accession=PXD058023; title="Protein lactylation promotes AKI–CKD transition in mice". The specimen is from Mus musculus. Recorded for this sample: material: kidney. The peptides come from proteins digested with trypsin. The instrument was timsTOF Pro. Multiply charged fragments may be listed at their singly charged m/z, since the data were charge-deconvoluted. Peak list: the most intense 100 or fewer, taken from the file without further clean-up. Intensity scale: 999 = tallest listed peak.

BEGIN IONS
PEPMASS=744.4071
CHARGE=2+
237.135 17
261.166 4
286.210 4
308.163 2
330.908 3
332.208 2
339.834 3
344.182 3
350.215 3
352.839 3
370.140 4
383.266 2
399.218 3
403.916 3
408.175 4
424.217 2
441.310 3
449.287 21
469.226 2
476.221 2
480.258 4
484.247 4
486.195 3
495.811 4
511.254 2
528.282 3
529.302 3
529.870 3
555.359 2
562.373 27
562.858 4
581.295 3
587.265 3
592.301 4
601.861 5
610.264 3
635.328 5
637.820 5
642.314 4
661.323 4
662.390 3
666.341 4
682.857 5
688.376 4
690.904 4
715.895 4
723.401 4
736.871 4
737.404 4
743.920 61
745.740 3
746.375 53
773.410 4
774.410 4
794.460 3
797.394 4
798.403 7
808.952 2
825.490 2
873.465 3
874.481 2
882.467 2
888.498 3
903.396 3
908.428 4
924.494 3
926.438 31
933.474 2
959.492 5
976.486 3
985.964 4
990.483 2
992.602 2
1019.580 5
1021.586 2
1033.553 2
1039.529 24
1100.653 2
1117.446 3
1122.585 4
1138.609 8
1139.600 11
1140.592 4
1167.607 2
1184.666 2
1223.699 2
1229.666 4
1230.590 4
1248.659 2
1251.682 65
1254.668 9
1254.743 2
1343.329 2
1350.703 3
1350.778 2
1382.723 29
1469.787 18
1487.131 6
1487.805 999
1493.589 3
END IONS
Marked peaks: y3 (469.226), y5 (797.394), y6 (926.438), y7 (1039.529), y8 (1138.609), y9 (1251.682), b2 (237.135), b3 (350.215), b4 (449.287), b5 (562.373), b8 (1019.580), y6-H2O (908.428), y7-H2O 2+ (511.254), b3-H2O (332.208), precursor (1487.805)
Proposed peptides:
#1 HVLVIENK[hydroxyisobutyryl]YMR (confidence 0.40)
#2 another sequence or form (confidence 0.60)
Neutral mass: 1486.800 Da